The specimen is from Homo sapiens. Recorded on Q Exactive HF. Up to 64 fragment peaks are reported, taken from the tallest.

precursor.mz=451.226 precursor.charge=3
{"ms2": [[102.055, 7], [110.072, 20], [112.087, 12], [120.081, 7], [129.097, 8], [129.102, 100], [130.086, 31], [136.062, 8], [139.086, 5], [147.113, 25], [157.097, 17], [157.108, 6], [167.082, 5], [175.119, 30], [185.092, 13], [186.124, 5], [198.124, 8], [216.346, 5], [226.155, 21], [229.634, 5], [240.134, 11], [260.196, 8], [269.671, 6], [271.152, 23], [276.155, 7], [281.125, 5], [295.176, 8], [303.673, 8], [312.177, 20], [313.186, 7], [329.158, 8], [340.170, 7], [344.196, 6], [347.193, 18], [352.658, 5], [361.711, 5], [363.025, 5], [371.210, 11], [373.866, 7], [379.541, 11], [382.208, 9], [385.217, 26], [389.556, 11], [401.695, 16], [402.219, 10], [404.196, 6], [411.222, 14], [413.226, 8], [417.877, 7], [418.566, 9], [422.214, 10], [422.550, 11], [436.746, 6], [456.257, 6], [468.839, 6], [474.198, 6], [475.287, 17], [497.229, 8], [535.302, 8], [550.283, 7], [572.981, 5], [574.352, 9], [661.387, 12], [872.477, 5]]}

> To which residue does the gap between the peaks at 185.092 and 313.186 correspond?
A residue mass of 128.095, that of lysine (K), matches the observed gap of 128.094.

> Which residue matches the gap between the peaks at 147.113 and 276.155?
Subtraction gives 129.042, which matches the residue mass of glutamate (E) (129.043).

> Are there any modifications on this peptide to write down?
Yes, the peptide bears phosphorylation on S4.

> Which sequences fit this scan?
SPKS(+79.97)PNSVKAEK, highly likely or S(+79.97)PKSPNSVKAEK, less likely

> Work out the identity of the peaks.
102.055 -> immonium E | 129.102 -> y1-H2O | 130.086 -> y1-NH3 | 147.113 -> y1 | 157.097 -> b3(2+) | 167.082 -> b2-H2O | 185.092 -> b2 | 229.634 -> y4-NH3(2+) | 240.134 -> b5-H3PO4(2+) | 276.155 -> y2 | 295.176 -> b3-H2O | 313.186 -> b3 | 347.193 -> y3 | 382.208 -> b4-H3PO4 | 418.566 -> precursor-H3PO4(3+) | 422.214 -> y11(3+) | 422.550 -> y11(3+)+i | 436.746 -> y8(2+) | 475.287 -> y4 | 535.302 -> y10-H3PO4(2+) | 574.352 -> y5 | 661.387 -> y6 | 872.477 -> y8